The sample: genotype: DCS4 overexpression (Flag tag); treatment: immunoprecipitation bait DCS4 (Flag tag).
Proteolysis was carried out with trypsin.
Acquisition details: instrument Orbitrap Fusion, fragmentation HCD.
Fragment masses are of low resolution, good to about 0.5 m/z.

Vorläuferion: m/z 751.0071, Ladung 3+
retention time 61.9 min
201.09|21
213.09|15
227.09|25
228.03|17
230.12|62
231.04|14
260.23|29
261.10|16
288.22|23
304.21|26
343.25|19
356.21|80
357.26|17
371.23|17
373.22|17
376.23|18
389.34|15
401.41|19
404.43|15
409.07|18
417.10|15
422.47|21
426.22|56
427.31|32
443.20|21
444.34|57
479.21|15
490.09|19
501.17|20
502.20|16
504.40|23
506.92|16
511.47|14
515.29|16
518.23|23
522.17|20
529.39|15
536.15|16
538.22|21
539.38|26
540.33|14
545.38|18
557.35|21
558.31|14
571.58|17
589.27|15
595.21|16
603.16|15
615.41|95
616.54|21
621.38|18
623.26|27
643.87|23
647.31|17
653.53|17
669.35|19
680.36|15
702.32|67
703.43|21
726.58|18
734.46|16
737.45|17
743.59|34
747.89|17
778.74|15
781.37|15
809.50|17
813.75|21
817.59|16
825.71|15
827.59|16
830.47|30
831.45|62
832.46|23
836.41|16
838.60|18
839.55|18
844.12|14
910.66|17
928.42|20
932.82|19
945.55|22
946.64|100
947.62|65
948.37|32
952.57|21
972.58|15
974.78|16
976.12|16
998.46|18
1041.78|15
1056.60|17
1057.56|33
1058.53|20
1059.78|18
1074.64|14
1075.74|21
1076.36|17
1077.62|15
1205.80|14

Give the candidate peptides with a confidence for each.
DNLTLWTSDMQDESPEEIK
Probability: 0.99
Other contenders: -

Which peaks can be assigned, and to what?
b2-NH3 = 213.09; b2 = 230.12; y2 = 260.23; b3 = 343.25; y3 = 389.34; b4-H2O = 426.22; b4 = 444.34; y4 = 518.23; b5 = 557.35; b10 2+ = 589.27; y5 = 615.41; y5 isotope = 616.54; b11 2+ = 653.53; y6 = 702.32; y6 isotope = 703.43; b6 = 743.59; y7 = 831.45; y7 isotope = 832.46; y8 = 946.64; y8 isotope = 947.62; y9 = 1074.64

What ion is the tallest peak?
m/z: 946.64 | Ion: y8 | Description: the last 8 residues (DESPEEIK), charge 1+

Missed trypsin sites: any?
It has none.

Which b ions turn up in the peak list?
b2, b3, b4, b5, b6, b10 and b11.

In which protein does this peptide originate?
14-3-3-like protein GF14 phi (GRF4, P46077), residues 235 to 253; it is shared, with other genes numbering 2.